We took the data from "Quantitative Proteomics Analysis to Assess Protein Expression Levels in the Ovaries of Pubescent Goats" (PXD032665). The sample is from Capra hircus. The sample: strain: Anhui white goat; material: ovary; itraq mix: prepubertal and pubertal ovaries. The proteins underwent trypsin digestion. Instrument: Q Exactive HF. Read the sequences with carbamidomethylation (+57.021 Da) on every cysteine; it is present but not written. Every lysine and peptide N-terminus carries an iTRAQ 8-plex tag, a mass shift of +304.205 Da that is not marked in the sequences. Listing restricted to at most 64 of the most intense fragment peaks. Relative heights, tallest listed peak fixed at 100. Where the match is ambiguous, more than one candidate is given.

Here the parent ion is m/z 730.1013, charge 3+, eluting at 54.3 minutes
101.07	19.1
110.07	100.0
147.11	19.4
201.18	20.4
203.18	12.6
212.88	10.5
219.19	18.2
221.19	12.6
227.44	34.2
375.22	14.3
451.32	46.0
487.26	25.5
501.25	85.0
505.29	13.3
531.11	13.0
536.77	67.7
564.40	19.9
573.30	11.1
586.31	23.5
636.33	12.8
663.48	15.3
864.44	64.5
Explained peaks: {"110.07": "imm H", "501.25": "b6++", "536.77": "b7++", "864.44": "b5+", "451.32": "y1+", "586.31": "b8++", "564.40": "y2+", "101.07": "imm Q", "663.48": "y3+", "505.29": "b2+", "636.33": "b3+"}
Proposed peptide: AEMLDHAVLLQVIK
Assignment confidence: confident, 99%
Other candidates: none
Modifications: only the fixed ones
Theoretical neutral mass: 2187.2911 Da
Precursor mass error: -4.1 ppm
Bond coverage: 9 of 13
Observed mass: 2187.282 Da
Order not shown by the fragments: A1-E2, L4-D5, L9-Q11